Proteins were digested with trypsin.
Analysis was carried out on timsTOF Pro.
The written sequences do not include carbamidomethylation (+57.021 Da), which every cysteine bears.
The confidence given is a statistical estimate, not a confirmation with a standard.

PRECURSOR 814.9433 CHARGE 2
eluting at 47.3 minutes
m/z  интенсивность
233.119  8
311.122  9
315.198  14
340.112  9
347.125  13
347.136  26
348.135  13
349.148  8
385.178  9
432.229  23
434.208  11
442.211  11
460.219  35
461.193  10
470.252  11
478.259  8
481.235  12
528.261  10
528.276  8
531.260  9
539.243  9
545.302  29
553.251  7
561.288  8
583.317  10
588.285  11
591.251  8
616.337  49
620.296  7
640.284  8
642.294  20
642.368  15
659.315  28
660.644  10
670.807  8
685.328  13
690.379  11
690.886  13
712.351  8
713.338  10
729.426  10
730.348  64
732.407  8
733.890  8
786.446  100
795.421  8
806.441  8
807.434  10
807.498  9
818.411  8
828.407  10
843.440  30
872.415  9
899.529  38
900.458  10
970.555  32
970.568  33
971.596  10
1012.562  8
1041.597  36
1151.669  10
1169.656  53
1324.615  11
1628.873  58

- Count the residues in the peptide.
  The peptide is 15 residues long.

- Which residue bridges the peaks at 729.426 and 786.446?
  Gap of 57.020 observed, consistent with residue mass 57.021 for glycine (G).

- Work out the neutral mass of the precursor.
  1627.872 Da. Working: subtract the proton mass 1.00728 from the m/z, then multiply by 2.

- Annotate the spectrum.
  {"786.446": "y7", "730.348": "b7", "1628.873": "p", "1169.656": "y11", "616.337": "y5", "899.529": "y8", "1041.597": "y10", "460.219": "b4", "970.568": "y9", "843.440": "b8", "545.302": "y4", "659.315": "b6", "347.136": "b3", "432.229": "a4", "642.294": "b6-NH3", "690.886": "y13-NH3++ M+1", "690.379": "y13-NH3++", "588.285": "b5", "442.211": "b4-H2O", "713.338": "b7-NH3", "1151.669": "y11-H2O", "729.426": "y6", "900.458": "b9", "806.441": "p-NH3++", "712.351": "b7-H2O", "528.276": "y4-NH3"}

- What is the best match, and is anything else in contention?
  MTNIQAAIGLAQLER (confidence 99%)

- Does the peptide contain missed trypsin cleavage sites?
  No missed sites.

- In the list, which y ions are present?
  y4, y5, y6, y7, y8, y9, y10 and y11.

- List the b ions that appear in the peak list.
  b3, b4, b5, b6, b7, b8 and b9.

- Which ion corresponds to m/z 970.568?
  The peak at m/z 970.568 is the ion y9, which here means the last 9 residues (AIGLAQLER), charge 1+.